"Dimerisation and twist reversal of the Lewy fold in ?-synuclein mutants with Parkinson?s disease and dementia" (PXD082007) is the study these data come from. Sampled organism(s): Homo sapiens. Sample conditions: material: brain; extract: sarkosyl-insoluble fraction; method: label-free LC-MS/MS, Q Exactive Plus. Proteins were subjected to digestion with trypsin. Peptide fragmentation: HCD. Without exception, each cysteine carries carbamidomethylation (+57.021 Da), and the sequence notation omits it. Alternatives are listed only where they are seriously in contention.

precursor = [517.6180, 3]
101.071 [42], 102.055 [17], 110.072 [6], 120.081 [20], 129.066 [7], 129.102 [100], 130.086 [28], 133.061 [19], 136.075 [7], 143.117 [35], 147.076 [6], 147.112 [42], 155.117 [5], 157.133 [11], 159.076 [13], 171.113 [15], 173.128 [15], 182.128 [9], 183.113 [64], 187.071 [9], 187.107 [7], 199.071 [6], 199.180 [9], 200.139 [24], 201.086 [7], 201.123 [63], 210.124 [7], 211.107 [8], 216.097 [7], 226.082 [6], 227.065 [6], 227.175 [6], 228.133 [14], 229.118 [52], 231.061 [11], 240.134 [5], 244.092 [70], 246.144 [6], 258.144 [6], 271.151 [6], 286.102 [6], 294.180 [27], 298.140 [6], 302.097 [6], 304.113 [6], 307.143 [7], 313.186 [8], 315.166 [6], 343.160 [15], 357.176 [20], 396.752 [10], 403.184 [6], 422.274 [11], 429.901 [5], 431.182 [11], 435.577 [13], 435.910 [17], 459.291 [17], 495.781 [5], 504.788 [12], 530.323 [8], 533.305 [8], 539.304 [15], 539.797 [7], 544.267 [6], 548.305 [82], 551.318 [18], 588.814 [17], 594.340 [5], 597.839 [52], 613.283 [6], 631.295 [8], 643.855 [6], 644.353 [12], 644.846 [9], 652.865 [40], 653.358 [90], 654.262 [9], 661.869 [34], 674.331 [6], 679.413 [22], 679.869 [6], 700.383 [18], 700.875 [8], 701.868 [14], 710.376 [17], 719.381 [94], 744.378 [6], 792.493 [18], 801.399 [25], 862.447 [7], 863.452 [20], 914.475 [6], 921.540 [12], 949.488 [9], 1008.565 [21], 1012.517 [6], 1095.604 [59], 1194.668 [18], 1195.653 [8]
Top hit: LDQVSSEIKEKFK
ID confidence: 99%
Next best: none close
PTMs: none
Molecular formula: C69H115N17O23
Precursor mass error: -1.9 ppm
Matched intensity: 67%
Cleavages seen: 12 of 12
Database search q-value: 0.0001
Taxon: Homo sapiens
Observed mass: 1549.832 Da
Matched peaks:
129.102: y1-H2O
719.381: y12^2+
653.358: y11-NH3^2+
548.305: y9^2+
244.092: internal-DQ
201.123: a2
1095.604: y9
229.118: b2
597.839: y10^2+
147.112: y1
101.071: imm(Q)
652.865: y11-H2O^2+
661.869: y11^2+
130.086: y1-NH3
294.180: y2
200.139: internal-QV-CO
679.413: y5
1008.565: y8
357.176: b3
120.081: imm(F)
551.318: y4
1194.668: y10
792.493: y6
710.376: y12-H2O^2+
102.055: imm(E)
343.160: internal-DQV
539.304: y9-H2O^2+
228.133: internal-QV
504.788: y8^2+
921.540: y7
422.274: y3
396.752: y6^2+
533.305: y4-H2O
211.107: b2-H2O
539.797: y9-NH3^2+
187.107: internal-VS
216.097: internal-DQ-CO
403.184: internal-VSSE
304.113: internal-SSE
613.283: b6-NH3
286.102: internal-SSE-H2O
258.144: internal-KE
315.166: internal-QVS
240.134: internal-KE-H2O
495.781: y8-H2O^2+